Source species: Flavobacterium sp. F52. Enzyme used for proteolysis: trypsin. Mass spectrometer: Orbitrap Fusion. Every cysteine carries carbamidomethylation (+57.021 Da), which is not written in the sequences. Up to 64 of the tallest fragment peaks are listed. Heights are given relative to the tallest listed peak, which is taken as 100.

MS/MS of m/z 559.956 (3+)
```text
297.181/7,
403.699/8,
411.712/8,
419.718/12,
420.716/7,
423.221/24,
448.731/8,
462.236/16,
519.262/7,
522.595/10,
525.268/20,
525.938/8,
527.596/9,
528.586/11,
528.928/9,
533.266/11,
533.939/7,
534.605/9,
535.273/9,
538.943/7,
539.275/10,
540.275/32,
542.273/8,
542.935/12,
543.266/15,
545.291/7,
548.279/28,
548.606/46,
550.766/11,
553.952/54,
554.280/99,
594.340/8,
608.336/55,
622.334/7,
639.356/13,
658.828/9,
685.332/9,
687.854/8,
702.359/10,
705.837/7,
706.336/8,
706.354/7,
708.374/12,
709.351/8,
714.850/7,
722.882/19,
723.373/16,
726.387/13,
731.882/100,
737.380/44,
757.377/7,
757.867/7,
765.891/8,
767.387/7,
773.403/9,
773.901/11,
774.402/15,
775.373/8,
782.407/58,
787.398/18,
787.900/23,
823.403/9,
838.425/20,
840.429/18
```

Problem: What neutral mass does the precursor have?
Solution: A neutral mass of 1676.846 Da follows from (m/z − 1.00728) × 3.

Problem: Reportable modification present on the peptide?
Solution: No, none.

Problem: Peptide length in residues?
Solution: 15 residues in total.

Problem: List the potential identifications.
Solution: NTGRPLSNTEGKFEK (high, 99%)

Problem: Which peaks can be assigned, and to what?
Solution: 411.71 is b8-H2O²⁺; 419.72 is y7²⁺; 420.72 is b8²⁺; 423.22 is y3; 462.24 is b9-H2O²⁺; 553.95 is p-H2O³⁺; 554.28 is p-NH3³⁺; 608.34 is y5; 622.33 is b6-NH3; 639.36 is b6; 708.37 is b7-H2O; 709.35 is b7-NH3; 722.88 is y13-H2O²⁺; 723.37 is y13-NH3²⁺; 726.39 is b7; 731.88 is y13²⁺; 737.38 is y6; 757.38 is b14-H2O²⁺; 757.87 is b14-NH3²⁺; 773.40 is y14-H2O²⁺; 773.90 is y14-NH3²⁺; 774.40 is y14-NH3²⁺ 13C; 782.41 is y14²⁺; 823.40 is b8-NH3; 838.43 is y7; 840.43 is b8

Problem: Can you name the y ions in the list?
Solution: y3, y5, y6, y7, y13 and y14.